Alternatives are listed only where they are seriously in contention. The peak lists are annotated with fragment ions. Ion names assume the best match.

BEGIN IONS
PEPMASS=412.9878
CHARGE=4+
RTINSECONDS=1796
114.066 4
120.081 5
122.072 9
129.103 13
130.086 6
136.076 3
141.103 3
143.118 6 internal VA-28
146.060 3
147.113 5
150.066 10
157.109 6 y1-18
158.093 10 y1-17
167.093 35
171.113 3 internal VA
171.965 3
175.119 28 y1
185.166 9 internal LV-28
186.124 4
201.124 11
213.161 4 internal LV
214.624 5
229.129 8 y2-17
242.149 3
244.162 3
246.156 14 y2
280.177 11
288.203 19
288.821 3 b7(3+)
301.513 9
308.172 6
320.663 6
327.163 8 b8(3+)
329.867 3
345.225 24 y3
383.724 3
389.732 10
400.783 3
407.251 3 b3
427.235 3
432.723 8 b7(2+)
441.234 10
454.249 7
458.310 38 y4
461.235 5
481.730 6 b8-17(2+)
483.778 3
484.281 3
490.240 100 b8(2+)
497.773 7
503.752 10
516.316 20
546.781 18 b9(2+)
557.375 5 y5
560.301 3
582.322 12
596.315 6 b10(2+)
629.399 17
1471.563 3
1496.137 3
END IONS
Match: RLHERGDDLVLVAR
Probability: 99%
Runners-up: none found
Mods: none
Formula: C70H121N25O21
Monoisotopic mass: 1647.9169 Da
Precursor mass error: +3.2 ppm
Matched intensity: 51%
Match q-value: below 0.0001
Source protein: SDR family oxidoreductase (OGH68_25935, A0ABY6IEG0)
Organism: Streptomyces peucetius
Neutral mass: 1647.922 Da
Stretches of unproven order: R1-H3, E4-D7

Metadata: Source organism: Streptomyces peucetius subsp. caesius. Proteins were digested with trypsin. Instrument used: Q Exactive HF. Fragmentation used: HCD.